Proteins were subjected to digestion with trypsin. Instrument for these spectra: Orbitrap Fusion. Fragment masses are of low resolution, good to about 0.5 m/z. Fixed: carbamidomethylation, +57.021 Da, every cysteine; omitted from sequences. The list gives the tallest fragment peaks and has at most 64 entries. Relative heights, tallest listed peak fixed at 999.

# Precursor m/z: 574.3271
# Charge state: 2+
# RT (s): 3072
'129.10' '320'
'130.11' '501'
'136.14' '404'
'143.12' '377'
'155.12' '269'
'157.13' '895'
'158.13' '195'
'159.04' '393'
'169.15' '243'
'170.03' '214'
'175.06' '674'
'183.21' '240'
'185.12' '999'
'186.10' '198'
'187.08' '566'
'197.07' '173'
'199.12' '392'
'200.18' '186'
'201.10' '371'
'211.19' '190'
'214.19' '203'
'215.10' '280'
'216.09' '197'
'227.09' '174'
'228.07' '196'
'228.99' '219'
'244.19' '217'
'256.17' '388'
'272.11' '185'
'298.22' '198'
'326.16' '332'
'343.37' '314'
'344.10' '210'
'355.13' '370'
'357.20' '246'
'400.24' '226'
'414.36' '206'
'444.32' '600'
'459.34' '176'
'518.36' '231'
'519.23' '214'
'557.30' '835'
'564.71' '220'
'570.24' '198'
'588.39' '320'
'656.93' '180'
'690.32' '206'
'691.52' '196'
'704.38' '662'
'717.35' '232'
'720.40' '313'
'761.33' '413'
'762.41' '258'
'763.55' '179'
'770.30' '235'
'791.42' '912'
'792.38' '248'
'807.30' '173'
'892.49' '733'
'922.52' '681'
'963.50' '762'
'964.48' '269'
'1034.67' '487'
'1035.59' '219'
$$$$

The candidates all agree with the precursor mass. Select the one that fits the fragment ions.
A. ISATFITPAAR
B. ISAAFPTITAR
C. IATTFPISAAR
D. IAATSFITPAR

IAATSFITPAR, labeled D.

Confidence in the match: 99%
Interpreted peaks: 175.06 y1, 343.37 y3, 557.30 y5, 704.38 y6, 791.42 y7, 892.49 y8, 963.50 y9, 1034.67 y10, 185.12 b2, 256.17 b3, 357.20 b4, 157.13 a2, 228.07 a3 or y2-H2O, 444.32 y4 or b5, 792.38 y7 13C, 964.48 y9 13C, 1035.59 y10 13C